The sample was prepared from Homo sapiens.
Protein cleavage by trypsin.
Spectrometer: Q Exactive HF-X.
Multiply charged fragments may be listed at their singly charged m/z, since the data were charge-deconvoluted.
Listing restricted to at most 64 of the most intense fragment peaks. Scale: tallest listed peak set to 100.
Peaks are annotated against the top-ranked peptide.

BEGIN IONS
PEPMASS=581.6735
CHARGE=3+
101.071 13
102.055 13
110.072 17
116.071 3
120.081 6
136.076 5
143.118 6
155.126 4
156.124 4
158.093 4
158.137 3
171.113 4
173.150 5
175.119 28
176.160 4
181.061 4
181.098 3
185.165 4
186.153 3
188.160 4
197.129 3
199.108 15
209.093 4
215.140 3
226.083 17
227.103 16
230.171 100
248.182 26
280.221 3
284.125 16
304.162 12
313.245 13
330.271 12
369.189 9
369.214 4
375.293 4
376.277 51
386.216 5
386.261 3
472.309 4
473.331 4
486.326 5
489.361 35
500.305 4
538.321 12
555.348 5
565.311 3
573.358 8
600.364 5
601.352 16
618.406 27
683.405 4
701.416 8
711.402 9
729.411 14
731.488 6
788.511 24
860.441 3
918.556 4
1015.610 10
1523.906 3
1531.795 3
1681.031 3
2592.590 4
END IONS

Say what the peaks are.
y1 (376.277), y2 (489.361), y3 (618.406), y4 (731.488), y5 (788.511), b3 (601.352), b4 (729.411), b2-H2O (226.083), b4-H2O (711.402), a1 (102.055), a3 (573.358), a4 (701.416), int. PEG (284.125), Imm-Q (101.071), cleaved tag (230.171)

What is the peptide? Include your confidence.
* ENK[+229.1629]QPEGLELK[+229.1629] | high